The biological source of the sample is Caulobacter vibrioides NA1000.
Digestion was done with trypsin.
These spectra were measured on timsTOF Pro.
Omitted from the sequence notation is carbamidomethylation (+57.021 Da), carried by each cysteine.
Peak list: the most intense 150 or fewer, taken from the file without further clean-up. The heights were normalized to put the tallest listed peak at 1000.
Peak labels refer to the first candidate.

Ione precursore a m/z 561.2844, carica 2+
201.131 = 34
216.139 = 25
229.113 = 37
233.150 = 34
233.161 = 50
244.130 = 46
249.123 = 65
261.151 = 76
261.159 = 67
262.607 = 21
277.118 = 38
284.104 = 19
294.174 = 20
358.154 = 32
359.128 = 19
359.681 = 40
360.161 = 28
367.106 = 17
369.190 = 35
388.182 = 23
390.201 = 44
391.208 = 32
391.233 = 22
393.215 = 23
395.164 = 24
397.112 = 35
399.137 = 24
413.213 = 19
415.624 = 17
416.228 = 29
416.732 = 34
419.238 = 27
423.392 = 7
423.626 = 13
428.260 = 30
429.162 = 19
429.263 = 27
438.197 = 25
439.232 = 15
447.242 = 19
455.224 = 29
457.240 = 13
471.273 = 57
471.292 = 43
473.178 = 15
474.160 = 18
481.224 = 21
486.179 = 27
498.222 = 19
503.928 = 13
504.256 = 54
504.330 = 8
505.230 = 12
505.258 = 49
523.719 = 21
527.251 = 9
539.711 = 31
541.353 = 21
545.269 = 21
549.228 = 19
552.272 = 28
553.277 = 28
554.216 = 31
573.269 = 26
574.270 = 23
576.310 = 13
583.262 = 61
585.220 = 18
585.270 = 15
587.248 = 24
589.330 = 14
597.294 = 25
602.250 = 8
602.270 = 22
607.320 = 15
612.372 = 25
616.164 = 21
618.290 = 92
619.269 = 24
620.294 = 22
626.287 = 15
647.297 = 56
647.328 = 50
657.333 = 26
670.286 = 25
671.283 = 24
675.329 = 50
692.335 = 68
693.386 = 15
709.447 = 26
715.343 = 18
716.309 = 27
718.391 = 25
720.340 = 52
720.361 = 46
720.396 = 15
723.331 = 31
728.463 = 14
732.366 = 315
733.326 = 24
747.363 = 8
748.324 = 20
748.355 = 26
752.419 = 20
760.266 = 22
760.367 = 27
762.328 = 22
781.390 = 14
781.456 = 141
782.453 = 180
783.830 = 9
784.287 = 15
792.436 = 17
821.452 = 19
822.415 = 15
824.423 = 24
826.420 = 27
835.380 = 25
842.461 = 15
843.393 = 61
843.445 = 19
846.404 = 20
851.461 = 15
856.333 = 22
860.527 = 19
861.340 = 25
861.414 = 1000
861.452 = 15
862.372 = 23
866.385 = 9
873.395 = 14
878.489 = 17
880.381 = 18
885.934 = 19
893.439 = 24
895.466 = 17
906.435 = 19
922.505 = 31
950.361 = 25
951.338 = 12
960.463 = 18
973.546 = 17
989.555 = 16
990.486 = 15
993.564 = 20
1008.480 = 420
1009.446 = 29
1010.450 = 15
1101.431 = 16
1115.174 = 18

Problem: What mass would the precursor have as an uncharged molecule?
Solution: It is 1120.554 Da, since (m/z − 1.00728) × 2 gives that value.

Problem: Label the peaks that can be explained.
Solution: 504.26: y4, 732.37: y6, 1008.48: y8, 261.16: b2, 390.20: b3, 675.33: b6, 861.41: b7, 244.13: y2-NH3, 602.25: y5-NH3, 715.34: y6-NH3, 249.12: int(FE-CO), 277.12: int(FE), 473.18: int(DGWN), 505.23: int(FELD)

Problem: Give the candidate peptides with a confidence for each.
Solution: {"IFELDGWNK": 0.98}

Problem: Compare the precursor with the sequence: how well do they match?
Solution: The error is -0.9 ppm, given a calculated m/z of 561.2849.